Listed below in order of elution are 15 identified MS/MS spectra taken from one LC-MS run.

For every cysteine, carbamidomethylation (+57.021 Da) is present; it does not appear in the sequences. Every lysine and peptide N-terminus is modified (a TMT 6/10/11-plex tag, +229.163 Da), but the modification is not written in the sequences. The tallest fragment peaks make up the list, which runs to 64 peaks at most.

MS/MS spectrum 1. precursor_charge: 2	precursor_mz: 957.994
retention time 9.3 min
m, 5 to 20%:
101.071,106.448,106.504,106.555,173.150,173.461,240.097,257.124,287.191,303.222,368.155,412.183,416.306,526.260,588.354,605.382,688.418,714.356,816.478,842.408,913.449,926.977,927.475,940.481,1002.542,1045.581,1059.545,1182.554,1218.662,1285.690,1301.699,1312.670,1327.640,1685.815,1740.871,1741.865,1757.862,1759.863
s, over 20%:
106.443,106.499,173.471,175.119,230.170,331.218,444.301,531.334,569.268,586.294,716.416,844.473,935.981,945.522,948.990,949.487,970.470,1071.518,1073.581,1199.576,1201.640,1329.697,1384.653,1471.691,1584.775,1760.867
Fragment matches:
175.119: y1
586.294: y6
714.356: y7
842.408: y8
913.449: y9
970.470: y10
1071.518: y11
1199.576: y12
1327.640: y13
1384.653: y14
1471.691: y15
1584.775: y16
331.218: b1
444.301: b2
531.334: b3
588.354: b4
716.416: b5
844.473: b6
945.522: b7
1002.542: b8
1073.581: b9
1201.640: b10
1329.697: b11
1740.871: b16
569.268: y6-17
1182.554: y12-17
1312.670: b11-17
303.222: a1
416.306: a2
688.418: a5
816.478: a6
1045.581: a9
1301.699: a11
948.990: p-18^2+
949.487: p-17^2+
257.124: internal QQ
412.183: internal PGGAE
101.071: imm. Q
230.170: tag ion
1741.865: b16 iso1
Candidates, best first:
* TLSGQQTGAQQPGGAER (0.99)
Mods: only the fixed ones | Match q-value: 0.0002 | Taxon: Chaetomium thermophilum | Observed mass: 1913.973 Da

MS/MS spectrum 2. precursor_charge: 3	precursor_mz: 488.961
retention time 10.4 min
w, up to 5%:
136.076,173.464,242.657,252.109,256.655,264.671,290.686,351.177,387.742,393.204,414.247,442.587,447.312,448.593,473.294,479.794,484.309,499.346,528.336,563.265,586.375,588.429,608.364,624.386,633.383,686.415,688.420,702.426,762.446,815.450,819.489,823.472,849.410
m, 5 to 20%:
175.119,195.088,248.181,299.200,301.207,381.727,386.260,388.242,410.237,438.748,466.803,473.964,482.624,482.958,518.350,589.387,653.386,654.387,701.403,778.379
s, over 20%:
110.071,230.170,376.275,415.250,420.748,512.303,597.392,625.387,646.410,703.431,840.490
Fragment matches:
376.275: y1
589.387: y3
646.410: y4
703.431: y5
840.490: y6
420.748: y6^2+
301.207: b1
415.250: b2
512.303: b3
625.387: b4
762.446: b5
381.727: b5^2+
410.237: b6^2+
438.748: b7^2+
473.294: y2-17
608.364: b4-17
484.309: a3
597.392: a4
482.958: p-18^3+
195.088: internal HG
252.109: internal HGG
351.177: internal HGGV
110.071: imm. H
230.170: tag ion
Candidates, best first:
* ANPIHGGVNK (0.99)
Mods: only the fixed ones | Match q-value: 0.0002 | Taxon: Chaetomium thermophilum | Observed mass: 1463.861 Da

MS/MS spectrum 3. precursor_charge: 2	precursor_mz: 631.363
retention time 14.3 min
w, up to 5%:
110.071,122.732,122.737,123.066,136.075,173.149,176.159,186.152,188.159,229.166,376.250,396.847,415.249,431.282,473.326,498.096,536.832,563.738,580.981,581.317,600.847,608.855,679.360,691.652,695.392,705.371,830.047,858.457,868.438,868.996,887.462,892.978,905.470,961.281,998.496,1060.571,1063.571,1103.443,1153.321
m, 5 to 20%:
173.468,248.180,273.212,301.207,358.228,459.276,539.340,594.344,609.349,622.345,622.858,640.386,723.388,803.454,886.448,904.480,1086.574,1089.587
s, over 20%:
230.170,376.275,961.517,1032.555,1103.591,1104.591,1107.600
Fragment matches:
376.275: y1
539.340: y2
640.386: y3
803.454: y4
961.517: y6
301.207: b1
358.228: b2
459.276: b3
622.345: b4
723.388: b5
886.448: b6
887.462: y5-17
705.371: b5-18
868.438: b6-18
273.212: a1
431.282: a3
594.344: a4
695.392: a5
858.457: a6
622.858: p-17^2+
136.075: imm. Y
230.170: tag ion
Candidates, best first:
* AGTYTYK (0.99)
Mods: only the fixed ones | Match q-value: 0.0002 | Taxon: Chaetomium thermophilum | Observed mass: 1260.711 Da

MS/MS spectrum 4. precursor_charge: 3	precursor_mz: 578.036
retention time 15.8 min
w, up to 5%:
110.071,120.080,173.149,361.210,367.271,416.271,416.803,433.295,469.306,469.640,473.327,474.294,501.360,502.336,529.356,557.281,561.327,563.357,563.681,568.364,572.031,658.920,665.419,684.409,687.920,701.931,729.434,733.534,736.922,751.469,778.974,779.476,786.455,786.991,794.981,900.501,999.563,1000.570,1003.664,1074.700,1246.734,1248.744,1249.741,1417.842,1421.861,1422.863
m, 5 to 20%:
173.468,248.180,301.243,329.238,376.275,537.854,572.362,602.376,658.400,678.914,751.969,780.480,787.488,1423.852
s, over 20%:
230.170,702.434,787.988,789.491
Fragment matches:
376.275: y1
733.534: y2
367.271: y2^2+
416.803: y3^2+
1003.664: y5
502.336: y5^2+
1074.700: y6
537.854: y6^2+
602.376: y7^2+
658.920: y8^2+
702.434: y9^2+
329.238: b1
416.271: b2
529.356: b3
658.400: b4
729.434: b5
786.455: b6
900.501: b7
999.563: b8
678.914: b9^2+
301.243: a1
501.360: a3
572.031: p-18^3+
572.362: p-17^3+
230.170: tag ion
Candidates, best first:
* VSIEAGNVKK (0.99)
Mods: only the fixed ones | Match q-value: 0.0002 | Taxon: Chaetomium thermophilum | Observed mass: 1731.086 Da

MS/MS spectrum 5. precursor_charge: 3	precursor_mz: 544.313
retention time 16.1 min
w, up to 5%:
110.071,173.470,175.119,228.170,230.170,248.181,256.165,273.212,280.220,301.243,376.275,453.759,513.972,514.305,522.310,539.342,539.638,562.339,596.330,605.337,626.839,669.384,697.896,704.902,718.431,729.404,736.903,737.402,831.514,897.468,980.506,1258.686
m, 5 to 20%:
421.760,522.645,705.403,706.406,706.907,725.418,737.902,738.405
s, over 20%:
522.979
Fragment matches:
376.275: y1
539.342: y2
725.418: y3
897.468: y5
453.759: b4^2+
522.310: y2-17
980.506: y6-64
522.979: p-64^3+
230.170: tag ion
Candidates, best first:
* KM(+15.99)GDWYK (0.90)
Mods: oxidation on M2 | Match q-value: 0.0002 | Taxon: Chaetomium thermophilum | Observed mass: 1629.917 Da

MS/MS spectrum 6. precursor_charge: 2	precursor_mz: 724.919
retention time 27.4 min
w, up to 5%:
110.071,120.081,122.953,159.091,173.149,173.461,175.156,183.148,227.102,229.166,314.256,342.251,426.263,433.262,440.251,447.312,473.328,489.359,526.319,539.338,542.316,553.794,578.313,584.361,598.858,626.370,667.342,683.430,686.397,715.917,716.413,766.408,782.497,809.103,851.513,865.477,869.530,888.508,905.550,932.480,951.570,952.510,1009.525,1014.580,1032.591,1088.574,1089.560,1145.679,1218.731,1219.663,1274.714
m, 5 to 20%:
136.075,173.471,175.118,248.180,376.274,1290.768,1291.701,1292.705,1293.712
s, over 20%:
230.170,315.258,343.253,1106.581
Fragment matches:
175.118: y1
667.342: y5
766.408: y6
865.477: y7
952.510: y8
1009.525: y9
1106.581: y10
553.794: y10^2+
343.253: b1
584.361: b4
683.430: b5
782.497: b6
869.530: b7
1032.591: b8
1145.679: b9
1274.714: b10
1088.574: y10-18
1089.560: y10-17
851.513: b7-18
1014.580: b8-18
315.258: a1
715.917: p-18^2+
716.413: p-17^2+
440.251: internal PGSVV
136.075: imm. Y
230.170: tag ion
Candidates, best first:
* IPGSVVSYIER (0.99)
Mods: only the fixed ones | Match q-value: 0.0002 | Taxon: Chaetomium thermophilum | Observed mass: 1447.823 Da

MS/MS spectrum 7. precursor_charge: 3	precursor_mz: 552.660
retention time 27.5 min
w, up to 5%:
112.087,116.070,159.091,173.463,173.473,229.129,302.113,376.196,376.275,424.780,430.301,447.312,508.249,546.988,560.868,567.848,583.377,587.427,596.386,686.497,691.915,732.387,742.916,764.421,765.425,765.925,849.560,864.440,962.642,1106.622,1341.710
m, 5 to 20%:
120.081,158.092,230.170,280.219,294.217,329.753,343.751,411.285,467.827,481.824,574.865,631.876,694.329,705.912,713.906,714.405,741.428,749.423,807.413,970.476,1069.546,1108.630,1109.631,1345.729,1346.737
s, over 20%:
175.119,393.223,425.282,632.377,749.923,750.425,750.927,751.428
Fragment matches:
175.119: y1
393.223: y3
508.249: y4
694.329: y5
807.413: y6
970.476: y7
1069.546: y8
587.427: b1
294.217: b1^2+
686.497: b2
343.751: b2^2+
849.560: b3
425.282: b3^2+
962.642: b4
481.824: b4^2+
574.865: b5^2+
632.377: b6^2+
705.912: b7^2+
741.428: b8^2+
158.092: y1-17
229.129: y2-17
376.196: y3-17
546.988: p-17^3+
302.113: internal WD
112.087: imm. R-17
120.081: imm. F
159.091: imm. W
230.170: tag ion
Candidates, best first:
* KVYIWDFAR (0.99)
Mods: only the fixed ones | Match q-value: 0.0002 | Taxon: Chaetomium thermophilum | Observed mass: 1654.958 Da

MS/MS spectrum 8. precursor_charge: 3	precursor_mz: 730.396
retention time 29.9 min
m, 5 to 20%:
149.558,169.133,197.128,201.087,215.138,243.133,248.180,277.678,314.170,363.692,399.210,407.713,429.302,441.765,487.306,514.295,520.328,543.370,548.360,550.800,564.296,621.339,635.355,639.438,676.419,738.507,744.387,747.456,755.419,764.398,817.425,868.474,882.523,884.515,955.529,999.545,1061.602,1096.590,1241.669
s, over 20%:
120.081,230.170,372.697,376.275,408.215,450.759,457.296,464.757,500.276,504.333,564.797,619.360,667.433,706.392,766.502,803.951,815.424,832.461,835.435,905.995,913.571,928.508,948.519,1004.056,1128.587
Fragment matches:
376.275: y1
504.333: y2
619.360: y3
706.392: y4
835.435: y5
948.519: y6
1061.602: y7
514.295: b2
744.387: b4
372.697: b4^2+
815.424: b5
408.215: b5^2+
928.508: b6
464.757: b6^2+
999.545: b7
500.276: b7^2+
1128.587: b8
564.797: b8^2+
1241.669: b9
621.339: b9^2+
487.306: y2-17
817.425: y5-18
363.692: b4-18^2+
399.210: b5-18^2+
201.087: internal EA
215.138: internal EL-28
243.133: internal EL
314.170: internal EAL
120.081: imm. F
230.170: tag ion
Candidates, best first:
* FHTEALAELLESDQK (0.99)
Mods: only the fixed ones | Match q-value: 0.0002 | Taxon: Chaetomium thermophilum | Observed mass: 2188.166 Da

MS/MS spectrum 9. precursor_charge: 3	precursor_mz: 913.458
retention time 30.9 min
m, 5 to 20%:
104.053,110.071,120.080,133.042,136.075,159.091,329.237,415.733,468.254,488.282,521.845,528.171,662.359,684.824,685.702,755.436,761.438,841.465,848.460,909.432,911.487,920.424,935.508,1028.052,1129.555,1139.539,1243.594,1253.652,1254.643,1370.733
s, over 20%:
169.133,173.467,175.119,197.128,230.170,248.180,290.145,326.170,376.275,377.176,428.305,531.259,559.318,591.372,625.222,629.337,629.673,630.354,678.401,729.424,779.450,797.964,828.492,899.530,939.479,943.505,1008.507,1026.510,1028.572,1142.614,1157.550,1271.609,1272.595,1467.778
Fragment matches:
175.119: y1
488.282: y4
559.318: y5
630.354: y6
729.424: y7
828.492: y8
899.530: y9
1028.572: y10
1142.614: y11
1370.733: y13
1467.778: y14
329.237: b1
428.305: b2
591.372: b3
678.401: b4
779.450: b5
939.479: b6
1026.510: b7
1157.550: b8
1253.652: y12-18
761.438: b5-18
1008.507: b7-18
1139.539: b8-18
911.487: a6
1129.555: a8
169.133: internal PV-28
197.128: internal PV
326.170: internal PVE
104.053: imm. M
133.042: imm. C(cam)
136.075: imm. Y
230.170: tag ion
Candidates, best first:
* VVYSTCSMNPVENEAVVAAAIER (0.99)
Mods: only the fixed ones | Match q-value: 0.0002 | Taxon: Chaetomium thermophilum | Observed mass: 2737.352 Da

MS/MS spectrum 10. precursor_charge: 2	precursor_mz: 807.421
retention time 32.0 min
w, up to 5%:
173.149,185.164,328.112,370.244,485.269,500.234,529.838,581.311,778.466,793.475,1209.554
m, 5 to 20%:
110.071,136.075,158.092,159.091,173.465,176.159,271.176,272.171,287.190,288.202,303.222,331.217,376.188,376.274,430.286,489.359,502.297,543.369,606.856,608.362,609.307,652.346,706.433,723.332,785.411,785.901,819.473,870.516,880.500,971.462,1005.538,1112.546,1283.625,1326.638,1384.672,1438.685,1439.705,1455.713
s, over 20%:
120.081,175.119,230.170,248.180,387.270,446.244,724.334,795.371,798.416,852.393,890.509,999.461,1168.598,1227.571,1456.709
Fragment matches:
175.119: y1
288.202: y2
387.270: y3
502.297: y4
819.473: y7
890.509: y8
1005.538: y9
1168.598: y10
1283.625: y11
331.217: b1
446.244: b2
609.307: b3
724.334: b4
795.371: b5
852.393: b6
999.461: b7
1112.546: b8
1227.571: b9
1326.638: b10
158.092: y1-17
271.176: y2-17
370.244: y3-17
485.269: y4-17
1209.554: b9-18
303.222: a1
581.311: a3
971.462: a7
798.416: p-18^2+
376.188: internal FLD
120.081: imm. F
136.075: imm. Y
230.170: tag ion
Candidates, best first:
* TDYDAGFLDVLR (0.99)
Mods: only the fixed ones | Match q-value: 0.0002 | Taxon: Chaetomium thermophilum | Observed mass: 1612.827 Da

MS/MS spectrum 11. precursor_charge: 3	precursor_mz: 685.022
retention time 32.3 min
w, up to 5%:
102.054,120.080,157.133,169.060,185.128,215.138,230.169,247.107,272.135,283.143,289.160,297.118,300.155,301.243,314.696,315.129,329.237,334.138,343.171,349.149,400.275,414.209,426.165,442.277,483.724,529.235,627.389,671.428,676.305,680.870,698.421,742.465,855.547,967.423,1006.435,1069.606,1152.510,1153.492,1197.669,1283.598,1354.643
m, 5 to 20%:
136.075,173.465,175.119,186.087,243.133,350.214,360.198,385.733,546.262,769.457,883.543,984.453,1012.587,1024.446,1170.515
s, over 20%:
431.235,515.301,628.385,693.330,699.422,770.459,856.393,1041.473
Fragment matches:
175.119: y1
289.160: y2
360.198: y3
431.235: y4
546.262: y5
693.330: y6
856.393: y7
984.453: y8
1041.473: y9
1170.515: y10
1283.598: y11
1354.643: y12
329.237: b1
400.275: b2
515.301: b3
628.385: b4
699.422: b5
770.459: b6
883.543: b7
1012.587: b8
1069.606: b9
1197.669: b10
272.135: y2-17
343.171: y3-17
414.209: y4-17
529.235: y5-17
676.305: y6-17
967.423: y8-17
483.724: y8-18^2+
1024.446: y9-17
1152.510: y10-18
1153.492: y10-17
301.243: a1
671.428: a5
742.465: a6
855.547: a7
157.133: internal IA-28
185.128: internal IA
186.087: internal GQ
215.138: internal LE-28
243.133: internal LE
297.118: internal EGQ-18
300.155: internal ADI
315.129: internal EGQ
334.138: internal FDA
349.149: internal GQY
426.165: internal YFD
102.054: imm. E
120.080: imm. F
136.075: imm. Y
230.169: tag ion
Candidates, best first:
* VADIAALEGQYFDAANR (0.99)
Mods: only the fixed ones | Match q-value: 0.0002 | Taxon: Chaetomium thermophilum | Observed mass: 2052.044 Da

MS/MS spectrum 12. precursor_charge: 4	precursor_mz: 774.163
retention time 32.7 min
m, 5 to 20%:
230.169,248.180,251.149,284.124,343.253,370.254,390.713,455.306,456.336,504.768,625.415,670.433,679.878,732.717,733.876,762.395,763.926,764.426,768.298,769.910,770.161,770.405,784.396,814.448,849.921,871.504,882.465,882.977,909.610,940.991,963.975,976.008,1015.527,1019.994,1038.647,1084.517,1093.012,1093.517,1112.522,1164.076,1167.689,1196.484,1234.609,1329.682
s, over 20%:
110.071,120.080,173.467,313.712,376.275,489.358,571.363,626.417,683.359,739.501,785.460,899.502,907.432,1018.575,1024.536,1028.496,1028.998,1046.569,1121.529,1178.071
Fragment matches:
376.275: y1
489.358: y2
626.417: y3
313.712: y3^2+
739.501: y4
370.254: y4^2+
909.610: y6
455.306: y6^2+
1038.647: y7
1167.689: y8
763.926: y11^2+
814.448: y12^2+
882.977: y13^2+
976.008: y15^2+
1024.536: y16^2+
683.359: y16^3+
343.253: b1
456.336: b2
571.363: b3
670.433: b4
785.460: b5
899.502: b6
1046.569: b7
1329.682: b10
733.876: b11^2+
784.396: b12^2+
849.921: b13^2+
907.432: b14^2+
963.975: b15^2+
1028.496: b16^2+
1093.012: b17^2+
1121.529: b18^2+
1178.071: b19^2+
1234.609: b20^2+
1015.527: y16-18^2+
1112.522: b18-18^2+
871.504: a6
1018.575: a7
769.910: p-17^4+
251.149: internal IH
284.124: internal PAD
110.071: imm. H
120.080: imm. F
230.169: tag ion
764.426: y11^2+ iso1
770.161: p-17^4+ iso1
1028.998: b16^2+ iso1
1093.517: b17^2+ iso1
Candidates, best first:
* ILDVDNFPADHTMDLEEGLIHLK (0.99)
Mods: only the fixed ones | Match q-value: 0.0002 | Taxon: Chaetomium thermophilum | Observed mass: 3092.623 Da

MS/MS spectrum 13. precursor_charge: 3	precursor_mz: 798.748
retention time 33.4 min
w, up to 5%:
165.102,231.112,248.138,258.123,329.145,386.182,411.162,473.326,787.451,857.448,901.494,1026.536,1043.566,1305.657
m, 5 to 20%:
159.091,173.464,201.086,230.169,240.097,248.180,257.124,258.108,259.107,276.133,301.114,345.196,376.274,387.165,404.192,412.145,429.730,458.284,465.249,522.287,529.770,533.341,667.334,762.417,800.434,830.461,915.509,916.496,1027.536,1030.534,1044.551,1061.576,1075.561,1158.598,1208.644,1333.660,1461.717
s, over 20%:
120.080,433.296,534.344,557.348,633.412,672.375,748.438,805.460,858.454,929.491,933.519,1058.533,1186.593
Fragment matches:
376.274: y1
433.296: y2
534.344: y3
633.412: y4
748.438: y5
805.460: y6
933.519: y7
1061.576: y8
1208.644: y9
345.196: b1
458.284: b2
557.348: b3
672.375: b4
858.454: b5
929.491: b6
1058.533: b7
1186.593: b8
1333.660: b9
1461.717: b10
787.451: y6-18
915.509: y7-18
916.496: y7-17
1043.566: y8-18
1044.551: y8-17
522.287: y8-18^2+
830.461: a5
901.494: a6
1030.534: a7
1158.598: a8
1305.657: a9
201.086: internal AE
240.097: internal EQ-18
248.138: internal QF-28
257.124: internal QQ
258.108: internal EQ
258.123: internal WA
276.133: internal QF
301.114: internal QGD
329.145: internal AEQ
387.165: internal WAE
404.192: internal QFQ
120.080: imm. F
159.091: imm. W
230.169: tag ion
Candidates, best first:
* DLVDWAEQFQQGDVTGK (0.99)
Mods: only the fixed ones | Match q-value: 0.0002 | Taxon: Chaetomium thermophilum | Observed mass: 2393.222 Da

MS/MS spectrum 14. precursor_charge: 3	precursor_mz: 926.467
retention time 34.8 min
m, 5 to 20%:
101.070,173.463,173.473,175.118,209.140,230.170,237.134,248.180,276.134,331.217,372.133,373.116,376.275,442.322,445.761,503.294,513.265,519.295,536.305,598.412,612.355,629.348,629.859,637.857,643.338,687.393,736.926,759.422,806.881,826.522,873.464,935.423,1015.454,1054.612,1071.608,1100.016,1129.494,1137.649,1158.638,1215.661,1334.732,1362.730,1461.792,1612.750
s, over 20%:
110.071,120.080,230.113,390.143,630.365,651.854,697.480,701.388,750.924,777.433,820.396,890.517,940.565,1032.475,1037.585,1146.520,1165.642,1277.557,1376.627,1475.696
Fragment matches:
175.118: y1
503.294: y4
820.396: y7
935.423: y8
1032.475: y9
1146.520: y10
1277.557: y11
1376.627: y12
1475.696: y13
1612.750: y14
806.881: y14^2+
331.217: b1
630.365: b4
777.433: b5
890.517: b6
1037.585: b7
1165.642: b8
651.854: b9^2+
701.388: b10^2+
750.924: b11^2+
873.464: b13^2+
1015.454: y9-17
1129.494: y10-17
612.355: b4-18
759.422: b5-18
643.338: b9-17^2+
1137.649: a8
209.140: internal HV-28
237.134: internal HV
276.134: internal FQ
101.070: imm. Q
110.071: imm. H
120.080: imm. F
230.170: tag ion
Candidates, best first:
* TIADFLFQHVVMNPDMGEIQSR (0.99)
Mods: only the fixed ones | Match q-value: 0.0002 | Taxon: Chaetomium thermophilum | Observed mass: 2776.379 Da

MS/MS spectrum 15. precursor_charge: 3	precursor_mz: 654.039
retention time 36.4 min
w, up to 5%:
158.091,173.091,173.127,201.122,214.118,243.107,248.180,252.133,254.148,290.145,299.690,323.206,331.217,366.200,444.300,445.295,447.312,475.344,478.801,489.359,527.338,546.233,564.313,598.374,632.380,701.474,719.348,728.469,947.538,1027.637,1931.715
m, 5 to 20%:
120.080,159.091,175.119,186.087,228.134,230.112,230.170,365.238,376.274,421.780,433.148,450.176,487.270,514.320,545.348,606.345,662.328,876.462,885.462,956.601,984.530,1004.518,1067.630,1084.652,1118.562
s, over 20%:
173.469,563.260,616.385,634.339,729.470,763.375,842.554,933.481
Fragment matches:
175.119: y1
290.145: y2
450.176: y3
563.260: y4
662.328: y5
763.375: y6
876.462: y7
933.481: y8
1004.518: y9
1118.562: y10
331.217: b1
444.300: b2
545.348: b3
616.385: b4
729.470: b5
842.554: b6
956.601: b7
1027.637: b8
1084.652: b9
158.091: y1-17
433.148: y3-17
546.233: y4-17
527.338: b3-18
598.374: b4-18
1067.630: b9-17
701.474: a5
173.091: internal TA
173.127: internal TV-28
186.087: internal NA
201.122: internal TV
228.134: internal LN
243.107: internal NAG
230.170: tag ion
Candidates, best first:
* TITALLNAGITVLCDR (0.99)
Mods: only the fixed ones | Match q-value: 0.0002 | Taxon: Chaetomium thermophilum | Observed mass: 1959.095 Da

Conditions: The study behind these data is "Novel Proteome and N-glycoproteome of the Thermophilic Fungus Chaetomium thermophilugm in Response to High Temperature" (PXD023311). The sample analysed here came from Thermochaetoides thermophila. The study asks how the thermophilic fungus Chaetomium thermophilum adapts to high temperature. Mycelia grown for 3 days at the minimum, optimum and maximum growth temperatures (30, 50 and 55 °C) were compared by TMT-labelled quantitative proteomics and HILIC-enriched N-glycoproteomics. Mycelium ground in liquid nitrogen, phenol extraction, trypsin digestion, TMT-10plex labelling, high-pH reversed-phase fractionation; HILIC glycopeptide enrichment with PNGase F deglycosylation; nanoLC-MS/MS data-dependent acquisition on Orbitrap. Conditions of this sample: strain: CGMCC 3.17990; material: mycelium; medium: CCM medium; time: 3 days growth; temperature: 30, 50 and 55 °C mixed in one TMT set; fraction: 15. Cleaved with trypsin. MS2 spectra: HCD, acquired on Q Exactive Plus.